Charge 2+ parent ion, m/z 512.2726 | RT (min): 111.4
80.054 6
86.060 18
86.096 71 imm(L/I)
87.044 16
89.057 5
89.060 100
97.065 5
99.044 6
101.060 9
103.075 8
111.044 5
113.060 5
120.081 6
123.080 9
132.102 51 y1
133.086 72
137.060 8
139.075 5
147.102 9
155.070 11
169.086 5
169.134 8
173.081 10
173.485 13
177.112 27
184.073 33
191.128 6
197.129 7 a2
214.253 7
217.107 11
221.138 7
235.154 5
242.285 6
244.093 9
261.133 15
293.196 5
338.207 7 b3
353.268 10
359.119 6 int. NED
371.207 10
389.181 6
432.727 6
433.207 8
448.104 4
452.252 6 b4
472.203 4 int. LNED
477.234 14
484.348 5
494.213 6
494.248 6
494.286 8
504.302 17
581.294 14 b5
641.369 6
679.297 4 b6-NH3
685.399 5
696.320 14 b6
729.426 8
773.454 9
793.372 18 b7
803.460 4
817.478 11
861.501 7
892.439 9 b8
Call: [-17.0265]-QLLNEDPVL
Posterior probability: 0.99
Other possibilities: -
Share of listed intensity explained: 26%; Backbone bonds with an ion: 6 of 8; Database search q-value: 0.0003; Organism: Homo sapiens

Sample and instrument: Sample origin: Homo sapiens. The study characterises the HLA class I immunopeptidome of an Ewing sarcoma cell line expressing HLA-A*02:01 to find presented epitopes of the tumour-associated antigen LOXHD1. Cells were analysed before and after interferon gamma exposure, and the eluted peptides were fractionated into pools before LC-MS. The sample: run type: fraction series; strain: SK-N-MC expressing HLA-A*02:01; material: cells; health: Ewing sarcoma; treatment: interferon gamma; dose: 100 IU/mL; time: 24 h; extract: HLA class I peptides (bb7.2 immunoprecipitation); fraction: 2. Take into account that no protease digestion was applied to these peptides. MS instrument: Orbitrap Fusion | fragmentation: HCD.